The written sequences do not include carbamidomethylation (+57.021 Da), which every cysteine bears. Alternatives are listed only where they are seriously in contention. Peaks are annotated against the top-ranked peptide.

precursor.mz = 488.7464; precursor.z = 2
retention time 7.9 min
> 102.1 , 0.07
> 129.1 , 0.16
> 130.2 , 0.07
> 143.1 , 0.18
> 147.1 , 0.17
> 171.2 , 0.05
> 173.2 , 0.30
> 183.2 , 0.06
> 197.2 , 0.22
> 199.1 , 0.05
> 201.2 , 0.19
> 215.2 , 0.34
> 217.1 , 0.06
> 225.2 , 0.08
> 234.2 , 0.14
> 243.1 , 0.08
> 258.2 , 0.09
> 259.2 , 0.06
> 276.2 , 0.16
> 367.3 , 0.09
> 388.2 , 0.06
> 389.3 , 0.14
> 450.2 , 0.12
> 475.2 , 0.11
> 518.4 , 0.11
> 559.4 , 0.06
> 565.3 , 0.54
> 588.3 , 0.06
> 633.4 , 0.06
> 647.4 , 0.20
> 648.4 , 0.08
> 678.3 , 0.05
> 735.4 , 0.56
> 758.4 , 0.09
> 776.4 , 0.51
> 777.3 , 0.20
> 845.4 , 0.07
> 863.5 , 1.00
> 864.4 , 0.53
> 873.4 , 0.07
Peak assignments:
y_1: 147.1
y_2: 276.2
y_3: 389.3
y_4: 518.4
y_5: 647.4
y_6: 776.4
y_7: 863.5
b_2: 201.2
b_5: 588.3
y_1-18: 129.1
y_2-18: 258.2
y_6-18: 758.4
y_7-18: 845.4
b_2-18: 183.2
a_2: 173.2
y_5 13C: 648.4
y_6 13C: 777.3
y_7 13C: 864.4
Match: LSEEEIEK
Confidence: very high, 99%
Modified residues: none; Chemical formula: C41H69N9O18; Error: +2.2 ppm; Explained intensity: 57%; Bonds covered: 7 of 7; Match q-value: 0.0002; From protein: Chaperone protein DnaK (dnaK, A9A135); Protein's organism: Nitrosopumilus maritimus

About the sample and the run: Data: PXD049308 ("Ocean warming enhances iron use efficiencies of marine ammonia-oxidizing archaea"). This one is from Nitrosopumilus maritimus SCM1. Sample conditions: strain: SCM1; material: whole cells; medium: trace metal clean medium with 1 mM ammonia. Protease used: trypsin. What were the spectra measured on? Orbitrap Fusion. Fragment tolerance: 0.5 m/z.